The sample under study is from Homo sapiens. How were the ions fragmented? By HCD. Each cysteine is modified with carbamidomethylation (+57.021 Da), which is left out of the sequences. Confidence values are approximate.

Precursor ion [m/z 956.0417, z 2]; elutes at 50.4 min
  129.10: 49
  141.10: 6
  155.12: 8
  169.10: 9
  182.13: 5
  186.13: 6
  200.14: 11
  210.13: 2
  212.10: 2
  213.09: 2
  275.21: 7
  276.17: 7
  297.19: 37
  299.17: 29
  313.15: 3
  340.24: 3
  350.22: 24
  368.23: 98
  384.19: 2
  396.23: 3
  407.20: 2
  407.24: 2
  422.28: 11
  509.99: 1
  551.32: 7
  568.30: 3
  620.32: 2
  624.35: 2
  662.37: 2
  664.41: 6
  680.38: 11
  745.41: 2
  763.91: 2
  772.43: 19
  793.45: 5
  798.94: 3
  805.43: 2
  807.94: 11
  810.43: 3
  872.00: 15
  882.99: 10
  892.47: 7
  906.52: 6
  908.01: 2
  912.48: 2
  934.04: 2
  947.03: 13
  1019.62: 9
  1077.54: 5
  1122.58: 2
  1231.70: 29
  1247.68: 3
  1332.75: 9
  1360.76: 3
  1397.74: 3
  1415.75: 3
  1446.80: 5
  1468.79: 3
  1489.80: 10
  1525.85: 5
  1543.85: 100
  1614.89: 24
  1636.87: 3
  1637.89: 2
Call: PAKAPNTPDILEIEFKK
Reliability: 0.99
Close rivals: none
PTMs: none; Elemental formula: C88H143N21O26; Theoretical neutral mass: 1910.0513 Da; Cleavages seen: 13 of 16; Protein match: Argininosuccinate synthase (ASS1, P00966); Protein positions: 213-229; Observed mass: 1910.069 Da; Stretches of unproven order: P1-A2, P8-D9
Peak identities: {"y2": 275.21, "y3": 422.28, "y4": 551.32, "y5": 664.41, "y6": 793.45, "y8": 1019.62, "y10": 1231.70, "y11": 1332.75, "y12": 1446.80, "y13": 1543.85, "y13²⁺": 772.43, "y14": 1614.89, "y15²⁺": 872.00, "b2": 169.10, "b3": 297.19, "b4": 368.23, "b7": 680.38, "b12": 1247.68, "b12²⁺": 624.35, "b13": 1360.76, "b14": 1489.80, "b14²⁺": 745.41, "b15": 1636.87, "b16²⁺": 882.99, "y1-H2O": 129.10, "y13-H2O": 1525.85, "y13-NH3²⁺": 763.91, "y14-H2O²⁺": 798.94, "b4-H2O": 350.22, "b7-H2O": 662.37, "b15-NH3²⁺": 810.43, "a2": 141.10, "a4": 340.24, "p-H2O²⁺": 947.03, "int AK": 200.14, "int PN": 212.10, "int PD": 213.09, "int FK": 276.17, "int PNT": 313.15, "int APNT": 384.19, "int PDILE": 568.30}